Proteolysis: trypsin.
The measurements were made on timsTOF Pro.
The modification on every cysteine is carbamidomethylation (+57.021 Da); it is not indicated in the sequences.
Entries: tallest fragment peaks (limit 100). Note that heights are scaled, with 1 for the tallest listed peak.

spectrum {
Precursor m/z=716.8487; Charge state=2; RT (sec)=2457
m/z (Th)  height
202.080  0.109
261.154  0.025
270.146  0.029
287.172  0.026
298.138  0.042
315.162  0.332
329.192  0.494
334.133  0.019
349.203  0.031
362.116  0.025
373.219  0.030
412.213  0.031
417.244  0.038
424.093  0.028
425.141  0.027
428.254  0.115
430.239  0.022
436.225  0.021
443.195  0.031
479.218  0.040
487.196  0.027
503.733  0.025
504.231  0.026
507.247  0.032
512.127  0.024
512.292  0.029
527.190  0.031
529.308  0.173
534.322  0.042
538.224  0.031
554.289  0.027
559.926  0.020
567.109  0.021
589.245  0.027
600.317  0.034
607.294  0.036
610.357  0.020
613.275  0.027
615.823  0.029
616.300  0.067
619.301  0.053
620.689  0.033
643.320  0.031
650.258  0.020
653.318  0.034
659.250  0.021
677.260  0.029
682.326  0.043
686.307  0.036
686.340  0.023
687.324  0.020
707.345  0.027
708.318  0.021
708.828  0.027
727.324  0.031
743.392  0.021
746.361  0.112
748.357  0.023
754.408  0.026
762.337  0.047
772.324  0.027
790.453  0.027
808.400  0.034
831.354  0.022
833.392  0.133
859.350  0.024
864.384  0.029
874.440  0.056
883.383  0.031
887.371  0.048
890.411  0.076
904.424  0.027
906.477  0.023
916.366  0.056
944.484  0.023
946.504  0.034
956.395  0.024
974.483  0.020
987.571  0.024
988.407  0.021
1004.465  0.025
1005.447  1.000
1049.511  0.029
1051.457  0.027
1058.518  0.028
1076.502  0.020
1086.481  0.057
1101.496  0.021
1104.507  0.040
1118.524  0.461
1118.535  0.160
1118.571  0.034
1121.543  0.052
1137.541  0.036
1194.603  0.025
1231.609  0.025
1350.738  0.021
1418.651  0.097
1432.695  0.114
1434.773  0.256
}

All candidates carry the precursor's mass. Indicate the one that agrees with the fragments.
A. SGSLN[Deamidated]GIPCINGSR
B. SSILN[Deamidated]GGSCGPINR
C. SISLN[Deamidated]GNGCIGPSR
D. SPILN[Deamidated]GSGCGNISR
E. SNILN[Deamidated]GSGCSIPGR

Chosen: E (SNILN[Deamidated]GSGCSIPGR). Matched b and y ion counts: 0 for A, 0 for B, 3 for C, 0 for D and 14 for E.

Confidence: very high
Interpreted peaks: 202.080: b2, 287.172: a3, 298.138: b3-NH3, 315.162: b3, 329.192: y3, 428.254: b4, 512.292: y5-NH3, 529.308: y5, 607.294: y12-H2O++, 616.300: y12++, 687.324: b7, 727.324: b8-NH3, 746.361: y7, 833.392: y8, 887.371: b9-NH3, 890.411: y9, 988.407: y10-NH3, 1005.447: y10, 1076.502: a11, 1086.481: b11-H2O, 1101.496: y11-NH3, 1104.507: b11, 1118.524: y11, 1231.609: y12